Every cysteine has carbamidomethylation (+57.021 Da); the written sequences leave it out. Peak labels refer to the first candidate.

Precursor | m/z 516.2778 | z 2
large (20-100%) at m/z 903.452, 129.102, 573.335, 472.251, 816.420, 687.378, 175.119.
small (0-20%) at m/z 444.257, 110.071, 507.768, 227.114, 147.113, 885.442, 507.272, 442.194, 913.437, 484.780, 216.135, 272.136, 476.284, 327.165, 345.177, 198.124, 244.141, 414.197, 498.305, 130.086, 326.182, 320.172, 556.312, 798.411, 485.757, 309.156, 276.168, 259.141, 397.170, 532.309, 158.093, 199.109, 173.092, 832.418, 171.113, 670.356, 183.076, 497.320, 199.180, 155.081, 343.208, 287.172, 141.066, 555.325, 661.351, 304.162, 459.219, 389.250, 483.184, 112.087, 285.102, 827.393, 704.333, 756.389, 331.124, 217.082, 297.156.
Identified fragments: imm R-NH3 112.087, y1-NH3 158.093, y1 175.119, b2-H2O 198.124, b2-NH3 199.109, b2 216.135, internal SE 217.082, y2-NH3 259.141, y2 276.168, y5^2+ 287.172, b3-H2O 327.165, internal SEN 331.124, b3 345.177, y3 389.250, b4-NH3 442.194, b4 459.219, y4 476.284, precursor-H2O^2+ 507.272, precursor-NH3^2+ 507.768, y5-H2O 555.325, y5-NH3 556.312, y5 573.335, y6-NH3 670.356, y6 687.378, b7 756.389, y7-H2O 798.411, y7 816.420, y8-H2O 885.442, y8 903.452
Shortlist: {"KSENPSITR": 0.99}
Modified residues: none | Calculated mass: 1030.5407 Da | Species: Dehalobacter restrictus | Measured neutral mass: 1030.541 Da | Residues whose order the peaks leave open: none

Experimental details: Proteins were cut into peptides with trypsin. Data were collected with HCD fragmentation on Orbitrap Exploris 480.